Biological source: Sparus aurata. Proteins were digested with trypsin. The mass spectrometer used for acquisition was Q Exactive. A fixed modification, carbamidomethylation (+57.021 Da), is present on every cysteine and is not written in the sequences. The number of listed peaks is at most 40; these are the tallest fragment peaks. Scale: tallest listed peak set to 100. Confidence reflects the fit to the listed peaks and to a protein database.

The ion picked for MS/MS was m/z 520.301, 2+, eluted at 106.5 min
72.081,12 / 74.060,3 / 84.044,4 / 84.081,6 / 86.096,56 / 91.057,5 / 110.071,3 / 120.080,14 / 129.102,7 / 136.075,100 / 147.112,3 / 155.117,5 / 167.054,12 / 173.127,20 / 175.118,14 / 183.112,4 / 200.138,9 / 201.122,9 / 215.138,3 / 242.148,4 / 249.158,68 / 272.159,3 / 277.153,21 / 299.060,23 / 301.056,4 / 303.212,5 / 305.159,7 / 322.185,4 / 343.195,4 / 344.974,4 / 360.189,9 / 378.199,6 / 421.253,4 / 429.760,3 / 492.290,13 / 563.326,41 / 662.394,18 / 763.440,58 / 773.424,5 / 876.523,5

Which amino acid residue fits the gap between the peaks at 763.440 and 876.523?
A gap of 113.083 fits leucine or isoleucine (L/I), residue mass 113.084.

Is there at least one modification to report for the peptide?
No, nothing to report.

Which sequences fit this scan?
YLSLQLFR, 95%

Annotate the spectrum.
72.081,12 n/a / 74.060,3 n/a / 84.044,4 imm Q-NH3 / 84.081,6 n/a / 86.096,56 imm L/I / 91.057,5 n/a / 110.071,3 n/a / 120.080,14 imm F / 129.102,7 n/a / 136.075,100 imm Y / 147.112,3 n/a / 155.117,5 n/a / 167.054,12 n/a / 173.127,20 internal-LS-CO / 175.118,14 y1 / 183.112,4 internal-LS-H2O / 200.138,9 n/a / 201.122,9 internal-LS / 215.138,3 n/a / 242.148,4 internal-LQ / 249.158,68 a2 / 272.159,3 n/a / 277.153,21 b2 / 299.060,23 n/a / 301.056,4 n/a / 303.212,5 n/a / 305.159,7 y2-NH3 / 322.185,4 y2 / 343.195,4 n/a / 344.974,4 n/a / 360.189,9 n/a / 378.199,6 n/a / 421.253,4 n/a / 429.760,3 y7-H2O^2 / 492.290,13 n/a / 563.326,41 y4 / 662.394,18 n/a / 763.440,58 y6 / 773.424,5 n/a / 876.523,5 y7